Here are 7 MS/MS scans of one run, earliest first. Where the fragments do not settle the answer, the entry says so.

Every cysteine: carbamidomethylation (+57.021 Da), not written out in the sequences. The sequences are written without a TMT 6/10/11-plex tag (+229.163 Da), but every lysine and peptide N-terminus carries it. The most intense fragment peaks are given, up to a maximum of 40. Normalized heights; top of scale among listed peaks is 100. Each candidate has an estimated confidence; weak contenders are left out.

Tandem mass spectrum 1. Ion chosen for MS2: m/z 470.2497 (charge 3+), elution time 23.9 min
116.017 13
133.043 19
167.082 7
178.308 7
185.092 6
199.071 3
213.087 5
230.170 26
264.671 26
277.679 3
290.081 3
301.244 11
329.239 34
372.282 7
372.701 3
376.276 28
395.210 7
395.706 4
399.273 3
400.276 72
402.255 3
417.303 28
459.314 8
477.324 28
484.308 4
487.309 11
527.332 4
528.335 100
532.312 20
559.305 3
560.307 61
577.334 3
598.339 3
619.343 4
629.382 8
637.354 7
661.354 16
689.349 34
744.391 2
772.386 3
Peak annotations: no assignments
Match: no confident match

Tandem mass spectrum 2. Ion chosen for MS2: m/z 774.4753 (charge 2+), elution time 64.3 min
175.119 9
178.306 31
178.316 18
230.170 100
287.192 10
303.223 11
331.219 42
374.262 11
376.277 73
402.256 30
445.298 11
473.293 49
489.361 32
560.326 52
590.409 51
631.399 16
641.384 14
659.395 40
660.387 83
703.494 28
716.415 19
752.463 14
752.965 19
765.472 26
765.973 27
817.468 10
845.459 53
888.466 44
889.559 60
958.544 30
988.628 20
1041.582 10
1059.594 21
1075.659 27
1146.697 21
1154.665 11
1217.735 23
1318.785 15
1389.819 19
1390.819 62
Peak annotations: 376.28 -> y1 +K | 489.36 -> y2 +L | 590.41 -> y3 +T | 703.49 -> y4 +I | 889.56 -> y6 +GE | 988.63 -> y7 +V | 1075.66 -> y8 +S | 1146.70 -> y9 +A | 1217.74 -> y10 +A | 331.22 -> b1 +T | 402.26 -> b2 +A | 473.29 -> b3 +A | 560.33 -> b4 +S | 659.40 -> b5 +V | 716.42 -> b6 +G | 845.46 -> b7 +E | 958.54 -> b8 +I | 1059.59 -> b9 +T | 641.38 -> b5-H2O | 1041.58 -> b9-H2O | 1154.67 -> b10-H2O | 303.22 -> a1 | 374.26 -> a2 | 445.30 -> a3 | 631.40 -> a5 | 817.47 -> a7 | 765.47 -> parent-H2O 2+ | 230.17 -> cleaved tag | 765.97 -> parent-H2O 2+ isotope
Match: TAASVGEITLK
Assignment confidence: very strong
Lower-ranked matches: none in contention
Modifications: only the fixed ones; Theoretical neutral mass: 1546.9336 Da; Share of listed intensity explained: 74%

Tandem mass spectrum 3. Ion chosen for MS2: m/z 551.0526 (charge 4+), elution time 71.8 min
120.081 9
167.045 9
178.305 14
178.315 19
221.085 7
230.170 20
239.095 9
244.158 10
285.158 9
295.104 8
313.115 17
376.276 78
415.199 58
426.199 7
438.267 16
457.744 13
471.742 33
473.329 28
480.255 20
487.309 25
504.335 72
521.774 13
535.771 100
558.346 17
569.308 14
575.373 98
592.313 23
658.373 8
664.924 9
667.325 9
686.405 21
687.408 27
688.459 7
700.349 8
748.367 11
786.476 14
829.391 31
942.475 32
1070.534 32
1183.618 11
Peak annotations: 376.28 -> y1 +K | 504.34 -> y2 +Q | 575.37 -> y3 +A | 688.46 -> y4 +I | 438.27 -> b2 +AH | 569.31 -> b3 +M | 285.16 -> b3 2+ | 700.35 -> b4 +M | 829.39 -> b5 +E | 415.20 -> b5 2+ | 942.48 -> b6 +I | 471.74 -> b6 2+ | 1070.53 -> b7 +Q | 535.77 -> b7 2+ | 1183.62 -> b8 +I | 592.31 -> b8 2+ | 487.31 -> y2-NH3 | 244.16 -> y2-NH3 2+ | 558.35 -> y3-NH3 | 748.37 -> b12-H2O 2+ | 230.17 -> cleaved tag
Match: AHMMEIQIN[Deamidated]GGTIAQK
Assignment confidence: strong
Lower-ranked matches: none in contention
Modifications: deamidation on N9; Theoretical neutral mass: 2200.1750 Da; Share of listed intensity explained: 73%

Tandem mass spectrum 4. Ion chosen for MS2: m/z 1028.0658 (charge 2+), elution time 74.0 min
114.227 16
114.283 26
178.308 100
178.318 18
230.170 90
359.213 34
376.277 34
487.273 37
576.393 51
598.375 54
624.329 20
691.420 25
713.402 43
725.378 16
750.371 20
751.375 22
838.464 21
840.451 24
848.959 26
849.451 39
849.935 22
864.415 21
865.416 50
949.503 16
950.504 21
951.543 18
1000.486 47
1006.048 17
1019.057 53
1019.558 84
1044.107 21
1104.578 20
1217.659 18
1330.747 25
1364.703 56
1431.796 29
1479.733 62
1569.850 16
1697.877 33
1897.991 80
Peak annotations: 376.28 -> y1 +K | 576.39 -> y3 +LS | 691.42 -> y4 +D | 1104.58 -> y7 +IYD[Cation:Na] | 1217.66 -> y8 +I | 1330.75 -> y9 +L | 1431.80 -> y10 +T | 848.96 -> y12 2+ +QH | 359.21 -> b1 +E | 487.27 -> b2 +Q | 624.33 -> b3 +H | 725.38 -> b4 +T | 838.46 -> b5 +L | 951.54 -> b6 +I | 1364.70 -> b9 +IYD[Cation:Na] | 1479.73 -> b10 +D | 840.45 -> y12-NH3 2+ | 1019.06 -> parent-H2O 2+ | 1019.56 -> parent-NH3 2+ | 230.17 -> cleaved tag
Match: EQHTLIIYDDLSK, carrying a sodium ion in place of a proton (+21.982 Da) at an undetermined site
Assignment confidence: strong
Lower-ranked matches: none in contention

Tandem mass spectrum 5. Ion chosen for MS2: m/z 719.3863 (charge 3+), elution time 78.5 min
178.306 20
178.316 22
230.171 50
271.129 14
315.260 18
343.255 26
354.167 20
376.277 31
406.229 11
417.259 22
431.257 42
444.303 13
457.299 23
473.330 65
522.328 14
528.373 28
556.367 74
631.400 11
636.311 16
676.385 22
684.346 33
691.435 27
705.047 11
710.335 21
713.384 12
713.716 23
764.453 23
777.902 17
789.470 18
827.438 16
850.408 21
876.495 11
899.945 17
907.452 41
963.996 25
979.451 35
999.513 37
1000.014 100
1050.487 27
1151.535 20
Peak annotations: 376.28 -> y1 +K | 676.39 -> y5 | 789.47 -> y6 +L | 777.90 -> y14 2+ | 827.44 -> y15 2+ +V | 907.45 -> y16 2+ +C | 343.26 -> b1 +L | 999.51 -> b8-NH3 | 315.26 -> a1 | 713.38 -> parent-H2O 3+ | 713.72 -> parent-NH3 3+ | 230.17 -> cleaved tag
Match: LCVGSGNVTVELGGGEK + a sodium ion in place of a proton (+21.982 Da) (site open)
Assignment confidence: weak
Lower-ranked matches: none in contention

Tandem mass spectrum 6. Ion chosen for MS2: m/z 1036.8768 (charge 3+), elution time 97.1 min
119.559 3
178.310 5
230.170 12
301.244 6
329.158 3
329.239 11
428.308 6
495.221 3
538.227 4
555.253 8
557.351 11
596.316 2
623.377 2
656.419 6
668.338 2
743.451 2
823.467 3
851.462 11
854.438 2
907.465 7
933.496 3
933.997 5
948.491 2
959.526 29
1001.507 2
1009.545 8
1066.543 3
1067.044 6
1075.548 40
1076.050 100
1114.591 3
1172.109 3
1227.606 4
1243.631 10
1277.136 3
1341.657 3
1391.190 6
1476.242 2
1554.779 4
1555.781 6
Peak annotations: 329.16 -> y3 +D[Dehydrated]GR | 555.25 -> y5 +PE | 668.34 -> y6 +I | 854.44 -> y8 +SV | 1001.51 -> y9 +F | 1114.59 -> y10 +L | 1243.63 -> y11 +E | 1554.78 -> y14 +PVD | 1075.55 -> y20 2+ | 329.24 -> b1 +V | 428.31 -> b2 +V | 557.35 -> b3 +E | 656.42 -> b4 +V | 743.45 -> b5 +S | 959.53 -> b7 +TD | 933.50 -> b16 2+ | 538.23 -> y5-NH3 | 1066.54 -> y20-H2O 2+ | 1067.04 -> y20-NH3 2+ | 301.24 -> a1 | 596.32 -> int. PSAPSR | 230.17 -> cleaved tag | 934.00 -> b16 2+ isotope | 1076.05 -> y20 2+ isotope | 1555.78 -> y14 isotope
Match: VVEVSTDPSAPSRPVDELFSVIPED[Dehydrated]GR
Assignment confidence: moderate
Lower-ranked matches: none in contention

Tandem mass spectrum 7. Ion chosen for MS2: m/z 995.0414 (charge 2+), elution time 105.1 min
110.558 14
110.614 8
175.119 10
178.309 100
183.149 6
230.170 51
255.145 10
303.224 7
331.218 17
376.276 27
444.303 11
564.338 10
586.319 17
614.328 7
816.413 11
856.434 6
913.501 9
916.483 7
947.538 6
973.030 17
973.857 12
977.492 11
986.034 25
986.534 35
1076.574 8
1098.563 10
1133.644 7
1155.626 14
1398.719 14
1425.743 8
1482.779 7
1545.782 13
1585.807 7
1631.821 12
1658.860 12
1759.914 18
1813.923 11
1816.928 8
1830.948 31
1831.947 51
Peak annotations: 376.28 -> y1 +K | 564.34 -> y3 +GM | 1155.63 -> y8 | 1398.72 -> y10 +NE | 1545.78 -> y11 +F | 1658.86 -> y12 +L | 331.22 -> b1 +T | 444.30 -> b2 +L | 947.54 -> b6 | 1098.56 -> b7 +E[Cation:Na] | 1425.74 -> b10 +VVE | 1482.78 -> b11 +G | 303.22 -> a1 | 986.03 -> parent-H2O 2+ | 986.53 -> parent-NH3 2+ | 230.17 -> cleaved tag
Match: TLFNELEVVEGMK plus a sodium ion in place of a proton (+21.982 Da), site not determined
Assignment confidence: strong
Lower-ranked matches: none in contention

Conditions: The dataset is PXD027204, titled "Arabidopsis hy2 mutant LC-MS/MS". Sample from Arabidopsis thaliana. Enzymatic digestion was performed using trypsin. Precursors were fragmented using HCD; instrument: Orbitrap Fusion Lumos.